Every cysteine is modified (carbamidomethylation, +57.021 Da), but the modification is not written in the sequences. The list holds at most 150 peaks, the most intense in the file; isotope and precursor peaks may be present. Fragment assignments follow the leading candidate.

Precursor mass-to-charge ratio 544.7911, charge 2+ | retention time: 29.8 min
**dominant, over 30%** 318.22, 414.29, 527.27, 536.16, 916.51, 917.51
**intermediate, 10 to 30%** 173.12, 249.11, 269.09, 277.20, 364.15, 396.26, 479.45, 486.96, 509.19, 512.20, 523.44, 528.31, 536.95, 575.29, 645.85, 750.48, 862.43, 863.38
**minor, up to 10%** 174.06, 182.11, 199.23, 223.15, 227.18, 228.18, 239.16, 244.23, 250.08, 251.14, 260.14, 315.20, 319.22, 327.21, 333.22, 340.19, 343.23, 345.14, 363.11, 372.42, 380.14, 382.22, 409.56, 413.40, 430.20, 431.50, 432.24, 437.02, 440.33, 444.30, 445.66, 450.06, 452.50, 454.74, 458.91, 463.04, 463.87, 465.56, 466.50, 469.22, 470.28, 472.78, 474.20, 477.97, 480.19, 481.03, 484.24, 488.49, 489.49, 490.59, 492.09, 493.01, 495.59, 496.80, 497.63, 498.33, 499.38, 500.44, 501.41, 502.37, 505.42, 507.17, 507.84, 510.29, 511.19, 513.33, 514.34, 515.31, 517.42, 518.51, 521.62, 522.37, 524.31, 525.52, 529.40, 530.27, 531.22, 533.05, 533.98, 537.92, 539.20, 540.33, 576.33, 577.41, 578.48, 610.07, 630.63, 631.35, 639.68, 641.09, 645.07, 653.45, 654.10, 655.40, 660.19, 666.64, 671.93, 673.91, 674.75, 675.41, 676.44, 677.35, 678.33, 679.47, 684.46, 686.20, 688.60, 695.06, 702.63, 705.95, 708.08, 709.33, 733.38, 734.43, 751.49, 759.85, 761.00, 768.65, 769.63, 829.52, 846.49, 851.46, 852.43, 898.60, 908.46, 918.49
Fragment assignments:
- 173.12: y2
- 260.14: y3
- 414.29: y5
- 733.38: y7
- 862.43: y8
- 227.18: b2
- 512.20: b4
- 675.41: b5
- 829.52: b7
- 916.51: b8
- 396.26: y5-H2O
- 479.45: y9-H2O 2+
- 199.23: a2
- 536.16: prec-H2O 2+
- 863.38: y8 iso1
- 917.51: b8 iso1
Best hit: LIERYPGSPG, secure, 99%
Molecular formula: C49H77N13O15; Monoisotopic mass: 1087.5662 Da; Precursor error: +1.3 ppm; Share of listed intensity explained: 28%; Cleavages seen: 6 of 9; Organism: Homo sapiens; Specificity: one end was not made by the enzyme; Residues the ladder does not order: P6-G7, P9-G10

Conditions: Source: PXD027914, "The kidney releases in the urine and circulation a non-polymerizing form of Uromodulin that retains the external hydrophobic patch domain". This one is from Homo sapiens. Recorded for this sample: method: Orbitrap Fusion Lumos, chymotrypsin digest, CID. The enzyme used for digestion was chymotrypsin. Ion dissociation was performed by CID. Fragments were measured at unit resolution, so match them within 0.5 m/z.